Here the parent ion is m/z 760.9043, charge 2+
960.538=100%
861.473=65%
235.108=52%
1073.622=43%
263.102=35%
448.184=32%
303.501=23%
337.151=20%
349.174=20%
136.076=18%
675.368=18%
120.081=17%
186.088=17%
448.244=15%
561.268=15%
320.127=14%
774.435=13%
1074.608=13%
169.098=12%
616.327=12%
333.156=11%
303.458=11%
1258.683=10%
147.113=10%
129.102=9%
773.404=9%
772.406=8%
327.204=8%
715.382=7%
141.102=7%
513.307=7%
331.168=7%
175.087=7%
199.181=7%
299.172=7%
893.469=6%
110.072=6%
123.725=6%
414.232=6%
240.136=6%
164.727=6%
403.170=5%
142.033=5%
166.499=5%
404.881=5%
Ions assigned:
- 147.113: y1
- 349.174: y3
- 448.244: y4
- 675.368: y6
- 774.435: y7
- 861.473: y8
- 960.538: y9
- 1073.622: y10
- 1258.683: y12
- 263.102: b2
- 320.127: b3
- 448.184: b4
- 561.268: b5
- 129.102: y1-H2O
- 235.108: a2
- 186.088: int. GQ
- 299.172: int. GQI
- 327.204: int. VNI
- 333.156: int. FGQ
- 120.081: imm(F)
Best match: DFGQIVSVNIVSDK
Assignment confidence: firm
Mods: none
Calculated mass: 1519.7882 Da
Explained intensity: 69%
Backbone bonds with an ion: 10 of 13
Source protein: Heterogeneous nuclear ribonucleoprotein 87F (Hrb87F, P48810)
Residues: 137-150
Measured neutral mass: 1519.794 Da
Residues the ladder does not order: D1-F2, N9-I10, S12-D13

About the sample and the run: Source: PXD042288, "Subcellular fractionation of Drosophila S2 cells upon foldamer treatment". The origin of the sample is Drosophila melanogaster. Sample conditions: material: cultured cells; medium: Schneider's Drosophila medium; time: 48 h. Enzyme used for proteolysis: trypsin. Mass spectrometer: Q Exactive HF. Fragmentation method: HCD.